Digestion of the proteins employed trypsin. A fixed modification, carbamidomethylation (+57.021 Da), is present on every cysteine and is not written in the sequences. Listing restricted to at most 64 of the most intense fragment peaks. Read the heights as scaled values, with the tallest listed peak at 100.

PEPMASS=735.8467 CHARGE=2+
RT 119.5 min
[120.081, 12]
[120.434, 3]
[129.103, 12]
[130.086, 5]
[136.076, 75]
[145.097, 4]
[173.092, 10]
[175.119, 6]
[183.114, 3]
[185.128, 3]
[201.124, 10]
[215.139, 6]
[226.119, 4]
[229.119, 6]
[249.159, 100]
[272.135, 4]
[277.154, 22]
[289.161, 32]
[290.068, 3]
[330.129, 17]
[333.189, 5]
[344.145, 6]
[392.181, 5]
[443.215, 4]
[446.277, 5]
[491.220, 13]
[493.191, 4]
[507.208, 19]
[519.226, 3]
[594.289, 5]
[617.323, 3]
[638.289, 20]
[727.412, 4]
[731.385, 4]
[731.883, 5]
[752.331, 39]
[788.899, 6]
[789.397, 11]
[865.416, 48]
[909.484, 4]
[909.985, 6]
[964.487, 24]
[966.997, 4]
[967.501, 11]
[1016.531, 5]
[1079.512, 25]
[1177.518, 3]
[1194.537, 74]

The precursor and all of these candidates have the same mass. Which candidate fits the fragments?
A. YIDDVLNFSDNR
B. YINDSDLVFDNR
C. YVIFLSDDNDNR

YIDDVLNFSDNR, listed as A. b and y ions matched: 12 for A, 4 for B and 2 for C.

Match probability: 0.99
Matched peaks: 249.16 a2 | 136.08 imm(Y) | 1194.54 y10 | 865.42 y7 | 752.33 y6 | 289.16 y2 | 1079.51 y9 | 964.49 y8 | 277.15 b2 | 638.29 y5 | 507.21 b4 | 330.13 int. DDV | 491.22 y4 | 120.08 imm(F) | 201.12 int. ID-CO | 344.15 int. IDD | 175.12 y1 | 229.12 int. ID | 392.18 b3 | 443.22 int. IDDV | 272.14 y2-NH3 | 1177.52 y10-NH3